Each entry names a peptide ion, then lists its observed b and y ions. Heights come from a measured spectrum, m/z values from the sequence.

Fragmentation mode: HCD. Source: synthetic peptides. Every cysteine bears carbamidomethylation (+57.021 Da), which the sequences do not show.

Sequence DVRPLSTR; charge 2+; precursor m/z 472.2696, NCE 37
BEGIN PEAKS
769.4203:0.030 "b7"
668.3726:0.050 "b6"
581.3406:0.030 "b5"
573.3355:0.550 "y5"
476.2827:0.050 "y4"
414.7561:1.000 "y7++"
385.2138:0.020 "b7++"
371.2037:0.100 "b3"
365.2219:0.080 "y6++"
363.1987:0.060 "y3"
287.1714:0.080 "y5++"
276.1666:0.020 "y2"
215.1026:0.040 "b2"
175.1190:0.530 "y1"
END PEAKS

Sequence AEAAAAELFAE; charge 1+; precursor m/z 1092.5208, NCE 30
BEGIN PEAKS
874.4305:0.150 "b9"
727.3621:0.360 "b8"
614.2780:0.780 "b7"
485.2354:0.420 "b6"
479.2500:0.120 "y4"
414.1983:0.770 "b5"
343.1612:0.970 "b4"
272.1241:1.000 "b3"
201.0870:0.420 "b2"
148.0604:0.110 "y1"
END PEAKS

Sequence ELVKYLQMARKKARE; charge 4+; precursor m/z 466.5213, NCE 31
BEGIN PEAKS
761.4377:0.050 "y12++"
697.3903:0.450 "y11++"
633.3607:0.030 "b5"
631.3886:0.020 "y5"
615.8586:0.210 "y10++"
578.6784:0.050 "y14+++"
572.6749:0.020 "b14+++"
559.3166:0.830 "y9++"
540.9837:0.370 "y13+++"
507.9609:0.450 "y12+++"
503.2936:0.050 "y4"
495.2873:1.000 "y8++"
465.2626:0.060 "y11+++"
429.7670:0.280 "y7++"
410.9082:0.030 "y10+++"
375.1987:0.030 "y3"
373.2135:0.030 "y9+++"
330.5273:0.030 "y8+++"
243.1339:0.030 "b2"
148.0604:0.040 "y1"
END PEAKS

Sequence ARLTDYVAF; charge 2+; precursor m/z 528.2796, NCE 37
BEGIN PEAKS
890.4730:0.160 "b8"
819.4359:0.400 "b7"
720.3675:1.000 "b6"
557.3042:0.990 "b5"
442.2773:0.010 "b4"
237.1234:0.290 "y2"
228.1455:0.020 "b2"
166.0863:0.810 "y1"
END PEAKS

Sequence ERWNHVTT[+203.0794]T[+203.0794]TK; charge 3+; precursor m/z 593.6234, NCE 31
BEGIN PEAKS
923.4482:0.170 "b7"
822.4006:0.590 "b6"
723.3322:0.800 "b5"
586.2732:0.350 "b4"
462.2278:0.330 "b7++"
411.7039:0.190 "b6++"
362.1697:1.000 "b5++"
286.1510:0.120 "b2"
248.1605:0.630 "y2"
147.1128:0.500 "y1"
END PEAKS